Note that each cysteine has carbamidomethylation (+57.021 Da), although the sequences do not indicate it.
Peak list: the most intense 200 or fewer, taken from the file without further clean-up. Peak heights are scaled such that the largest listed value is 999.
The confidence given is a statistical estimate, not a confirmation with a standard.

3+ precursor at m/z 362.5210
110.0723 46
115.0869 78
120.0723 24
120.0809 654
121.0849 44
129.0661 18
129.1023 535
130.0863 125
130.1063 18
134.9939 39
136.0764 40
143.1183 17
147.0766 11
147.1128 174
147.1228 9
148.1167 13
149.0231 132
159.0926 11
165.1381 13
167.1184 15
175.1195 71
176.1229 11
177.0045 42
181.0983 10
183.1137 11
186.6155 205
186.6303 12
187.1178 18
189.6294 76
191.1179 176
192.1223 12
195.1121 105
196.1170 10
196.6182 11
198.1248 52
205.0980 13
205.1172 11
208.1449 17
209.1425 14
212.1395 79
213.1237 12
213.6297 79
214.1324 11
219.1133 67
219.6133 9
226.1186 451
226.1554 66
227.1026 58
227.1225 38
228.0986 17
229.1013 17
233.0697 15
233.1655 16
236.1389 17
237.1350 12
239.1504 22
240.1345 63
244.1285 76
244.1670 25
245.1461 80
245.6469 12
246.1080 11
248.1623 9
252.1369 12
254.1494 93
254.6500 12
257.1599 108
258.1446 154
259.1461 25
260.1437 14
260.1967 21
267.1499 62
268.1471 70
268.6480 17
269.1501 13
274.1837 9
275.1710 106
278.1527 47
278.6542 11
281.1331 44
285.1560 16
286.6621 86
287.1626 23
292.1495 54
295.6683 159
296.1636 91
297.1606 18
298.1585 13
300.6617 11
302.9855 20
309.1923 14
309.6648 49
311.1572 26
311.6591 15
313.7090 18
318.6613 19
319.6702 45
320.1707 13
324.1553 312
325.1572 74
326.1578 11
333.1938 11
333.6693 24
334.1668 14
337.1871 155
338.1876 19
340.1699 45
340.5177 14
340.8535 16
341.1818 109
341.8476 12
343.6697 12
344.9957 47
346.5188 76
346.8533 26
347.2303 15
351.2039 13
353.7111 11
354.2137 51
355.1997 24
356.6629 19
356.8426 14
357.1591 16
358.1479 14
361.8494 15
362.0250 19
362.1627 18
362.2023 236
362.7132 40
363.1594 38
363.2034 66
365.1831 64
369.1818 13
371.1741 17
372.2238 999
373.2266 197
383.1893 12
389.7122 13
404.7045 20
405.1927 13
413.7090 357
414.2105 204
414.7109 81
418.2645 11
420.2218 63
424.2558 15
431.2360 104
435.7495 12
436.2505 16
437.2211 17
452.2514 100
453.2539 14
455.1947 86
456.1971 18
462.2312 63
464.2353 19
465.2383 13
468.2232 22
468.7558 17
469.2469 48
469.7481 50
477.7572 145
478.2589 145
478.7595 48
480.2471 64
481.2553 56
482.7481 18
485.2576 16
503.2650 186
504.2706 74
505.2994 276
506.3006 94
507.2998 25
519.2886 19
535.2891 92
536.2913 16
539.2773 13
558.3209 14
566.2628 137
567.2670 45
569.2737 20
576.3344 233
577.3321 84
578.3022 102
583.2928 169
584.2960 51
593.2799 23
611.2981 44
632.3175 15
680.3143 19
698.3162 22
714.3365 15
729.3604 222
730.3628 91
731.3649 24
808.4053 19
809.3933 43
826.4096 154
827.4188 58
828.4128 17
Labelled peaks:
| m/z | ion |
|---|---|
| 147.1128 | y1 |
| 275.1710 | y2 |
| 372.2238 | y3 |
| 186.6155 | y3(2+) |
| 503.2650 | y4 |
| 252.1369 | y4(2+) |
| 729.3604 | y6 |
| 365.1831 | y6(2+) |
| 826.4096 | y7 |
| 413.7090 | y7(2+) |
| 477.7572 | y8(2+) |
| 260.1437 | b2 |
| 583.2928 | b5 |
| 292.1495 | b5(2+) |
| 714.3365 | b6 |
| 129.1023 | y1-18 |
| 130.0863 | y1-17 |
| 257.1599 | y2-18 |
| 258.1446 | y2-17 |
| 354.2137 | y3-18 |
| 355.1997 | y3-17 |
| 808.4053 | y7-18 |
| 809.3933 | y7-17 |
| 404.7045 | y7-18(2+) |
| 405.1927 | y7-17(2+) |
| 468.7558 | y8-18(2+) |
| 469.2469 | y8-17(2+) |
| 340.1699 | b3-17 |
| 437.2211 | b4-17 |
| 219.1133 | b4-17(2+) |
| 566.2628 | b5-17 |
| 356.8426 | precursor-17(3+) |
| 324.1553 | int. PPE |
| 357.1591 | int. MPQ |
| 452.2514 | int. KPPE |
| 455.1947 | int. PPEM |
| 130.1063 | y1-18+i |
| 148.1167 | y1+i |
| 187.1178 | y3(2+)+i |
| 219.6133 | b4-17(2+)+i |
| 259.1461 | y2-17+i |
| 325.1572 | int. PPE+i |
| 326.1578 | int. PPE+2i |
| 373.2266 | y3+i |
| 414.2105 | y7(2+)+i |
| 414.7109 | y7(2+)+2i |
| 453.2539 | int. KPPE+i |
| 456.1971 | int. PPEM+i |
| 469.7481 | y8-17(2+)+i |
| 478.2589 | y8(2+)+i |
| 478.7595 | y8(2+)+2i |
| 504.2706 | y4+i |
| 567.2670 | b5-17+i |
| 584.2960 | b5+i |
| 730.3628 | y6+i |
| 731.3649 | y6+2i |
| 827.4188 | y7+i |
Best hit: MKPPEMPQK
Conf.: almost certain, 99%
Modified residues: none
Error: +0.2 ppm
Species: Homo sapiens
Neutral mass: 1084.541 Da
Order not shown by the fragments: P4-E5

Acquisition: The sample was obtained from Homo sapiens. Fragmentation type: HCD.